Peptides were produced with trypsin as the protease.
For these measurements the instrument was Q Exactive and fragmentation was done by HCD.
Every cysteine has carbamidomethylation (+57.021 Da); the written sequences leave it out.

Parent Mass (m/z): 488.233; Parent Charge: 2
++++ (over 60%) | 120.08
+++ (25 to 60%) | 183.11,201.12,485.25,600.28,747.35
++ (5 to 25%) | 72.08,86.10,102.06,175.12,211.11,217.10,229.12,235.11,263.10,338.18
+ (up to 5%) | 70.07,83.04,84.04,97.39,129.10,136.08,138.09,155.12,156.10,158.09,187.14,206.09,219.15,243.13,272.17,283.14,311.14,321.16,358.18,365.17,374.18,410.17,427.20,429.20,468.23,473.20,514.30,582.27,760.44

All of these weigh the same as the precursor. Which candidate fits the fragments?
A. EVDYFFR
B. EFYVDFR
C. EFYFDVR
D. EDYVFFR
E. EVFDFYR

E, that is, EVFDFYR. How many b and y ions match? 4 for A, 1 for B, 1 for C, 1 for D and 7 for E.

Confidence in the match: 99%
Peaks accounted for: 175.12 is y1 | 338.18 is y2 | 485.25 is y3 | 600.28 is y4 | 747.35 is y5 | 374.18 is y5++ | 229.12 is b2 | 158.09 is y1-NH3 | 321.16 is y2-NH3 | 468.23 is y3-NH3 | 582.27 is y4-H2O | 365.17 is y5-H2O++ | 211.11 is b2-H2O | 358.18 is b3-H2O | 473.20 is b4-H2O | 102.06 is a1 | 201.12 is a2 | 235.11 is internal-FD-CO | 263.10 is internal-FD | 283.14 is internal-FY-CO | 311.14 is internal-FY | 410.17 is internal-FDF | 72.08 is Imm-V | 84.04 is Imm-E-H2O | 120.08 is Imm-F | 136.08 is Imm-Y